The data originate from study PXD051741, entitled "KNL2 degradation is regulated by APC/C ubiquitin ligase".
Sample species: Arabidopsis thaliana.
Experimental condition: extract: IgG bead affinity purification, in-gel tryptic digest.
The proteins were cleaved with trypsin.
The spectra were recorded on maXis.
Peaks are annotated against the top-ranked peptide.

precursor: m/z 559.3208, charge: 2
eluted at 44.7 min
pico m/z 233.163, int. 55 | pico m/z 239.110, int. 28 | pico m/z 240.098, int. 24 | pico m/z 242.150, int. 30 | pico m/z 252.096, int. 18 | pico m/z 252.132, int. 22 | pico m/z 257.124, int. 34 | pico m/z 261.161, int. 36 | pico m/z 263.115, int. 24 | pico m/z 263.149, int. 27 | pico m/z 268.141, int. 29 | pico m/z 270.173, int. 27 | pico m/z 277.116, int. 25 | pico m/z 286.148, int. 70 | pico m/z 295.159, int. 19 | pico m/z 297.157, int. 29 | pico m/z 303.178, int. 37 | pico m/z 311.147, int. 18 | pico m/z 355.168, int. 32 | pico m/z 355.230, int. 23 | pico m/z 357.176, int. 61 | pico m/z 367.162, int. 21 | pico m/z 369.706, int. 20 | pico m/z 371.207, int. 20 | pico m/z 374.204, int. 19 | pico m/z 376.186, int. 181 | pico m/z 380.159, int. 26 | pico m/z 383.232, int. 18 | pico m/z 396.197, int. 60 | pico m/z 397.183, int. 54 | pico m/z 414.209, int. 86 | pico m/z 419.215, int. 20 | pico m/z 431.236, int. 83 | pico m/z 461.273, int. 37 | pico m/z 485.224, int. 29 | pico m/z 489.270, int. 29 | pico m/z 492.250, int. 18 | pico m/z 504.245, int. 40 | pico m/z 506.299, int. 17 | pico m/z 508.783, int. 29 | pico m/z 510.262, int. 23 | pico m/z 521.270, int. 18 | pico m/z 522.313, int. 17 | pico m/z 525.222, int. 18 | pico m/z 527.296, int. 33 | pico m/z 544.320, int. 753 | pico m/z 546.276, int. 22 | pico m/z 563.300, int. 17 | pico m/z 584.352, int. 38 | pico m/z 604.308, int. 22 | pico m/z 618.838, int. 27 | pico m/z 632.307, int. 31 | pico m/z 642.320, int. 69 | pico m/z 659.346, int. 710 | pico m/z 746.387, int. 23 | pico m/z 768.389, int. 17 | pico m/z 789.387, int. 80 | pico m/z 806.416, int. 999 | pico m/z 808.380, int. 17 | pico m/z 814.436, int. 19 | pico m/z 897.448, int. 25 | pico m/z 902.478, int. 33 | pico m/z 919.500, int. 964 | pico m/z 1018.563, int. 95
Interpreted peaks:
- y6, 806.416
- y7, 919.500
- y4, 544.320
- y5, 659.346
- internal IFD, 376.186
- y8, 1018.563
- y3-NH3, 414.209
- y3, 431.236
- y6-NH3, 789.387
- y2-NH3, 286.148
- y5-NH3, 642.320
- internal DLQ, 357.176
- internal IF-CO, 233.163
- internal FDLQ, 504.245
- y2, 303.178
- internal IF, 261.161
- internal QQ, 257.124
- y7-NH3, 902.478
- y4-NH3, 527.296
- internal LQ, 242.150
- internal IFDL, 489.270
Matches: {"VVIFDLQQR": 0.99}
Mods: none
Molecular formula: C51H84N14O14
Precursor error: -1.9 ppm
Backbone bonds with an ion: 7 of 8
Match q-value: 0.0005
Order taken from the database: Q8-R9